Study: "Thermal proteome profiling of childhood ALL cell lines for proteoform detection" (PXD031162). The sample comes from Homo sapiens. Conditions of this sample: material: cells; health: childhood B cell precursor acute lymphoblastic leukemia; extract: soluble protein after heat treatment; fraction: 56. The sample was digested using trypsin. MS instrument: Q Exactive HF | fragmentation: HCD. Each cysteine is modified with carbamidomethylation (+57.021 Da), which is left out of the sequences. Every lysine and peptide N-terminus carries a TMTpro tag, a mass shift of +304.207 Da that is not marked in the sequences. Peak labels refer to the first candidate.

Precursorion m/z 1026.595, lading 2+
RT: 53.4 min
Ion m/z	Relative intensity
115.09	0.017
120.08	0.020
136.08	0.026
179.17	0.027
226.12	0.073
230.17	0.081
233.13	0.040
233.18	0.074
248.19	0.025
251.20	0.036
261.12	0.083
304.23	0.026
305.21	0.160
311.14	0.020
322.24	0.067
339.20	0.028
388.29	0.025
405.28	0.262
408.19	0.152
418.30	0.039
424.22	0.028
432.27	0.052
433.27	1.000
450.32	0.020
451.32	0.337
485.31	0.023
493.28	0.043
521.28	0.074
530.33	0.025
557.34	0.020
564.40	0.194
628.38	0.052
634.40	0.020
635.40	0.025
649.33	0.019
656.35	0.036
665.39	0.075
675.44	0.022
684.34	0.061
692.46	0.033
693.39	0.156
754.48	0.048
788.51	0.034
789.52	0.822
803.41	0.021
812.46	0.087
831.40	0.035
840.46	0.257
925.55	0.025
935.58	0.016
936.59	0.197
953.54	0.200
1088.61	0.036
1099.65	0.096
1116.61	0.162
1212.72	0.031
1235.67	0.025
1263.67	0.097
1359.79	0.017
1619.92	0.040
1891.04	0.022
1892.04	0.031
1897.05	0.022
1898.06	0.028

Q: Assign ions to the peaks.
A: b1+ 433.27, y4+ 789.52, y1+ 451.32, a1+ 405.28, b4+ 840.46, b5+ 953.54, y5+ 936.59, y2+ 564.40, b6+ 1116.61, tag ion 305.21, b3+ 693.39, internal PYF 408.19, b7+ 1263.67, y6+ 1099.65, a4+ 812.46, internal PY 261.12, a3+ 665.39, internal PYFI 521.28, internal PQ 226.12, internal PYFIY 684.34, y10+ 1619.92, internal PY-CO 233.13, a6+ 1088.61, internal PYFIYF 831.40, y3+ 692.46, y7+ 1212.72, internal PQI 339.20, internal YFI 424.22, imm(Y) 136.08, a7+ 1235.67, b2+ 530.33, a5+ 925.55, y3-NH3+ 675.44, imm(F) 120.08, internal YF 311.14, y8+ 1359.79

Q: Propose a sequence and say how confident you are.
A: QPYFIYFPQIK
Probability: 99%
Next best: n/a

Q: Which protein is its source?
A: Abasic site processing protein HMCES (HMCES, Q96FZ2), residues 138 to 148.

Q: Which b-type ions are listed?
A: b1, b2, b3, b4, b5, b6 and b7.

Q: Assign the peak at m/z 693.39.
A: At m/z 693.39 the ion is b3+, which denotes the first 3 residues (QPY), charge 1+.

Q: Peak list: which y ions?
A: y1, y2, y3, y4, y5, y6, y7, y8 and y10.